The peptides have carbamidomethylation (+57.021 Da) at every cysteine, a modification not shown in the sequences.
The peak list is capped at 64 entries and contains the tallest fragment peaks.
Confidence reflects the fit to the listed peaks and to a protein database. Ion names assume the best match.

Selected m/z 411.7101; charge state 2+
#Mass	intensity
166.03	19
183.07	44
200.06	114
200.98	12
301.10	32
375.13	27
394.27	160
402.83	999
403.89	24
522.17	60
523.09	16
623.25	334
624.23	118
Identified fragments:
375.13 → y(3)+
522.17 → y(4)+
623.25 → y(5)+
200.06 → b(2)+
301.10 → b(3)+
183.07 → b(2)-NH3+
402.83 → precursor-H2O++
523.09 → y(4)+ isotope
624.23 → y(5)+ isotope
Interpretation: AQTFAER [confident, 99%]
Mods: none; Chemical formula: C35H55N11O12; Monoisotopic mass: 821.4032 Da; Precursor error: +3.0 ppm; Share of listed intensity explained: 89%; Backbone bonds with an ion: 3 of 6; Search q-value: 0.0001; Species: Homo sapiens; Observed mass: 821.406 Da; Stretches of unproven order: A1-Q2, A5-R7

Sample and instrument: Sample species: Homo sapiens. Protease: trypsin. Measured on Orbitrap Fusion Lumos (CID). Low-resolution MS/MS; allow 0.5 m/z on fragment masses.